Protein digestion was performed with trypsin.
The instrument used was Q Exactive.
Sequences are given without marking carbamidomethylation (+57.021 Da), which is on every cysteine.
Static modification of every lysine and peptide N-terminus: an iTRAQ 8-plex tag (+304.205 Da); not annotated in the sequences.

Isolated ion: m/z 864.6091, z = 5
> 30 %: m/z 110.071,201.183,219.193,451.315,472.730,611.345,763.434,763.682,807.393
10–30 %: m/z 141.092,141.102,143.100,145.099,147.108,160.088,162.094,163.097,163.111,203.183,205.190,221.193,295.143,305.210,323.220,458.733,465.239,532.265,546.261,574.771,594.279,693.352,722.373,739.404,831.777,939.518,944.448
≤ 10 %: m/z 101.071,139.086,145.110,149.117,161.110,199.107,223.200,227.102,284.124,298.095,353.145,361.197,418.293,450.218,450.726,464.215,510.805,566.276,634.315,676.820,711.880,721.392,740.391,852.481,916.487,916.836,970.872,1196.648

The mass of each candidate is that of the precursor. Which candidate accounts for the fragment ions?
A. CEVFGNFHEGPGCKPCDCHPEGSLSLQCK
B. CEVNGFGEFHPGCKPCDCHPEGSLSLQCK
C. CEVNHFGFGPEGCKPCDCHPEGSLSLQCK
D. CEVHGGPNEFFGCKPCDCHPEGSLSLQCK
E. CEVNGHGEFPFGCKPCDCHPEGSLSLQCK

Choice C (CEVNHFGFGPEGCKPCDCHPEGSLSLQCK). Matches (b and y ions) = 10 for A, 11 for B, 16 for C, 12 for D and 11 for E.

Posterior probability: 0.99
Fragment assignments: {"y1": 451.315, "y2": 611.345, "y3": 739.404, "y4": 852.481, "y5": 939.518, "y8": 1196.648, "y10++": 711.880, "b1": 465.239, "b2": 594.279, "b3": 693.352, "b4": 807.393, "b5": 944.448, "b5++": 472.730, "b6++": 546.261, "b7++": 574.771, "b9++": 676.820, "y3-H2O": 721.392, "y3-NH3": 722.373, "b5-NH3++": 464.215, "a2": 566.276, "int(PE-CO)": 199.107, "int(PE)": 227.102, "int(GPE)": 284.124, "int(CH)": 298.095, "imm. Q": 101.071, "imm. H": 110.071, "whole tag": 305.210}